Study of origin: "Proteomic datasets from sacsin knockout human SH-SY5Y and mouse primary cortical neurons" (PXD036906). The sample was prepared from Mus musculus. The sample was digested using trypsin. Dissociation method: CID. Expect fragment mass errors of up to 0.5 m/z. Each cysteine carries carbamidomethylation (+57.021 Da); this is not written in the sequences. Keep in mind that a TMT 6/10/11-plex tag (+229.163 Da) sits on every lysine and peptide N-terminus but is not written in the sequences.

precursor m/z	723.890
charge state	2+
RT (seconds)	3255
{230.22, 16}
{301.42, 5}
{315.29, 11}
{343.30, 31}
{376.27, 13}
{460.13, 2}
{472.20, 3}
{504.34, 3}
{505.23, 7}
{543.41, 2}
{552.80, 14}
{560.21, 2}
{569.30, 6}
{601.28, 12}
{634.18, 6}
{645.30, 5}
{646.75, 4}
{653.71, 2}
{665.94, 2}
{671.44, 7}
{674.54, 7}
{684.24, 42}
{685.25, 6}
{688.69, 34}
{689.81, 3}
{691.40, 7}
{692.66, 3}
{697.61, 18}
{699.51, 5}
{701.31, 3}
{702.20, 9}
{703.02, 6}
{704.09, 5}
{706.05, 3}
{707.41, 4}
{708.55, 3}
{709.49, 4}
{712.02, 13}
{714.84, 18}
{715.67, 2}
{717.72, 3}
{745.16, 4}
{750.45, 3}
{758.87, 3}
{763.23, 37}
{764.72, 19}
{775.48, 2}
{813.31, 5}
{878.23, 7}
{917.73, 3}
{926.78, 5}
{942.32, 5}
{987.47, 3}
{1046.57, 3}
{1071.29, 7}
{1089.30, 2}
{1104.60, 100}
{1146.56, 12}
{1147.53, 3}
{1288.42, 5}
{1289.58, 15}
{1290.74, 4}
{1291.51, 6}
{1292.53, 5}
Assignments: 376.27 [y1 +K], 505.23 [y2 +E], 634.18 [y3 +E], 763.23 [y4 +E], 878.23 [y5 +D], 1104.60 [y7 +PE], 552.80 [y7 2+], 343.30 [b1 +L], 569.30 [b3 +PE], 684.24 [b4 +D], 813.31 [b5 +E], 942.32 [b6 +E], 1071.29 [b7 +E], 315.29 [a1], 714.84 [p-H2O 2+], 685.25 [b4 M+1]
Candidate peptides: {"LPEDEEEK": "99%"}
Elemental formula: C57[13C]8H105N11[15N]2O23
Bonds covered: 6 of 7
Observed mass: 1445.765 Da
Peptide ends: one end was not made by the enzyme
Order not shown by the fragments: P2-E3